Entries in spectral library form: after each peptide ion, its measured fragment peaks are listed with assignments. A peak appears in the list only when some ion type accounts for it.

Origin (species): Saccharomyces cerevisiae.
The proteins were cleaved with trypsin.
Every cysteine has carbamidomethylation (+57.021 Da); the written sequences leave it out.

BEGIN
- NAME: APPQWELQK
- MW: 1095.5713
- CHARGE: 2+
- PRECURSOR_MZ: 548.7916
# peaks
1025.543 9999 y8
928.488 9882 y7
1096.575 1711 precursor
541.238 1422 internal PQWE
703.371 986 y5
831.431 936 y6
751.374 843 internal PPQWEL
638.296 806 internal PPQWE
517.297 740 y4
388.256 590 y3
782.380 490 internal PQWELQ
504.758 465 y8-17^2+
822.425 390 b7
407.214 351 y6-18^2+
499.282 319 y4-18
412.199 248 internal PQW
END
Assignment confidence: 99%

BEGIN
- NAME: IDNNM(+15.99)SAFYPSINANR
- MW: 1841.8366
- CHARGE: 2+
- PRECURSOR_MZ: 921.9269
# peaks
1842.841 9999 precursor
771.408 3625 y7
474.242 850 y4
744.287 820 b7-18
934.468 791 y8
604.238 592 b5
1614.716 476 y14
691.274 330 b6
892.346 327 b8-17
587.211 280 b5-17
1072.445 251 b9
457.201 222 b4
289.161 203 y2
762.310 183 b7
1081.554 182 y9
698.306 181 b7-64
673.255 158 b6-18
1152.574 136 y10
750.852 116 y13^2+
END
Assignment confidence: 99%

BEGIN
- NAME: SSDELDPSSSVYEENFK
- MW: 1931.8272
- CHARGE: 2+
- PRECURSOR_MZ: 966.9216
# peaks
1932.840 9999 precursor
647.250 2966 b6
532.225 2103 b5
666.314 1146 y5
504.230 948 a5
419.140 785 b4
629.240 741 b6-18
537.266 652 y4
813.867 652 y14-17^2+
1286.613 578 y11
519.257 547 y4-18
358.158 463 internal DEL
918.370 331 b9
499.734 326 y8-17^2+
813.322 326 b8-18
900.349 313 b9-18
408.222 304 y3
290.099 282 b3
744.312 265 b7
958.414 247 precursor-17^2+
END
Assignment confidence: 99%

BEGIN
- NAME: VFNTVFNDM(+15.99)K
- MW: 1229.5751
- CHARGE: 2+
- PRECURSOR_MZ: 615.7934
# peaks
670.283 9999 y5
984.446 6318 y8
769.352 4560 y6
606.287 3625 y5-64
870.400 3193 y7
1131.509 2863 y9
966.430 2812 y8-18
462.233 2080 b4
523.217 1953 y4
557.249 1935 y9-18^2+
806.406 1814 y7-64
219.147 1744 a2
444.223 1680 b4-18
920.449 1246 y8-64
247.142 1189 b2
543.289 993 b5-18
294.149 987 y2
705.354 917 y6-64
561.307 858 b5
852.388 726 y7-18
409.174 721 y3
557.741 622 y9-17^2+
459.222 436 y4-64
377.144 433 internal FND
436.209 299 y7^2+ isotope
385.176 291 y6^2+
363.167 285 internal FNT
426.703 285 y7-18^2+
435.704 269 y7^2+
361.190 258 b3
505.210 248 y4-18
691.339 240 b6-17
END
Assignment confidence: 99%